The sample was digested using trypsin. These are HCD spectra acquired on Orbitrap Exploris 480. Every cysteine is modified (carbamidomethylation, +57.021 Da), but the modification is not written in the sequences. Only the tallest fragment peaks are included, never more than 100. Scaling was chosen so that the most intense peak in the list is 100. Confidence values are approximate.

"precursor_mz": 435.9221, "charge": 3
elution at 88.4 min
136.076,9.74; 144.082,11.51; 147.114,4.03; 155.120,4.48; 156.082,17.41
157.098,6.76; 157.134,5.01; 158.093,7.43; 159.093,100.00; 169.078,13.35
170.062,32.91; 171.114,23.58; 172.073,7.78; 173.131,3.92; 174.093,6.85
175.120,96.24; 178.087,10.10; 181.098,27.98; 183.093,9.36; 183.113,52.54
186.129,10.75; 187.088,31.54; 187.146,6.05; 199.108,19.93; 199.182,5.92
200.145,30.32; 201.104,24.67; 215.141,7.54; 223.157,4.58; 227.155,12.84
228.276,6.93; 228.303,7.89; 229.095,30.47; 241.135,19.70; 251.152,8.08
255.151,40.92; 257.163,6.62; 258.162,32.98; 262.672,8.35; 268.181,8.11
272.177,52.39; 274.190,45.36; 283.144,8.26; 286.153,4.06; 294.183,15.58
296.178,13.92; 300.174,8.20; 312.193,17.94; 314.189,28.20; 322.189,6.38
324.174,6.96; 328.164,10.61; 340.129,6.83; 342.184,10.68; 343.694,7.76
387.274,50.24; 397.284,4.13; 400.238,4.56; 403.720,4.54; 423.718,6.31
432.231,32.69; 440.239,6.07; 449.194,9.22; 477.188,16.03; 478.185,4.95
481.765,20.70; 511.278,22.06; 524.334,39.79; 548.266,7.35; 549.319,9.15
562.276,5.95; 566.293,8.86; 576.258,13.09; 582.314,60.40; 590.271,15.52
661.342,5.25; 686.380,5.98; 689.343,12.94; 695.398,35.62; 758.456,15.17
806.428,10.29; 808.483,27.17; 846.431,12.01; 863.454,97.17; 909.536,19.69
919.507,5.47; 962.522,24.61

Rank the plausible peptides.
WLPTLIAAQHR, probability 99%

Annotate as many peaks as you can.
175.120 is y1, 440.239 is y3, 511.278 is y4, 582.314 is y5, 695.398 is y6, 808.483 is y7, 909.536 is y8, 300.174 is b2, 158.093 is y1-NH3, 283.144 is y5-NH3^2+, 272.177 is a2, 294.183 is internal LPT-H2O, 312.193 is internal LPT, 159.093 is imm. W

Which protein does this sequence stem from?
Ubiquitin-like modifier-activating enzyme ATG7 (101745625, A0A8R1WLU5), residues 473 to 483; it is shared, with other genes numbering 1.